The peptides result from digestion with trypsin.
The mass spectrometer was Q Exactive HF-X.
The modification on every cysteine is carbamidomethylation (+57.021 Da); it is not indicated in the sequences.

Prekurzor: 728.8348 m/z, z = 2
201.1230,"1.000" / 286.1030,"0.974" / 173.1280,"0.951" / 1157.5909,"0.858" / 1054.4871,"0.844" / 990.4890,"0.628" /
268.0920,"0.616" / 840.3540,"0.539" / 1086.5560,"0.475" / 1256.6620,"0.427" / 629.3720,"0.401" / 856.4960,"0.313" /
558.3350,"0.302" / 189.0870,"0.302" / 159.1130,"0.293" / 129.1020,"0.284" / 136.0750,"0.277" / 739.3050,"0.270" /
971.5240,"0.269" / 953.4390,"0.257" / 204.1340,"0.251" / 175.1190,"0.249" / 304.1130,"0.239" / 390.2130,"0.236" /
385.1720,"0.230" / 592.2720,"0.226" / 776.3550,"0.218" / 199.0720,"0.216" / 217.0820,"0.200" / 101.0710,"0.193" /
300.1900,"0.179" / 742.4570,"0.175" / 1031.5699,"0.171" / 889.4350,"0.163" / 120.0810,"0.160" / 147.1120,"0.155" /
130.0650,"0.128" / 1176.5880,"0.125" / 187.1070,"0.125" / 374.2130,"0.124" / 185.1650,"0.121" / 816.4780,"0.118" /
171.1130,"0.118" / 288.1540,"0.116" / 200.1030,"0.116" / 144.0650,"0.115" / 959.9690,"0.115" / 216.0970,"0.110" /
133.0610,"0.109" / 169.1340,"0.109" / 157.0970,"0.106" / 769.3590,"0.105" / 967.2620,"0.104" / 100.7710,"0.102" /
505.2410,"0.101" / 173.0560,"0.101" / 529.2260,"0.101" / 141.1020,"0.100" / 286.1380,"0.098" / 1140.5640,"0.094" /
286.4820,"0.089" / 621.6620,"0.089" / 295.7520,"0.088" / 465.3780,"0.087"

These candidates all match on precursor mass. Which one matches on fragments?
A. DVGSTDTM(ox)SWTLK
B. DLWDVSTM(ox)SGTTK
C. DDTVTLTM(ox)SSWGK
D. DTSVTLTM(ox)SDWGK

D; DTSVTLTM(ox)SDWGK. Matched b and y ions: 1 for A, 1 for B, 3 for C and 11 for D.

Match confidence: 99%
Interpreted peaks:
y1-H2O	129.1020
y1	147.1120
y2-NH3	187.1070
a2	189.0870
b2-H2O	199.0720
y2	204.1340
b2	217.0820
b3-H2O	286.1030
internal-TSV	288.1540
b3	304.1130
b4-H2O	385.1720
y3	390.2130
y4	505.2410
y5	592.2720
y6	739.3050
y7-CH4SO	776.3550
y7	840.3540
y8-CH4SO	889.4350
y8	953.4390
y9-CH4SO	990.4890
y9	1054.4871
y11-CH4SO	1176.5880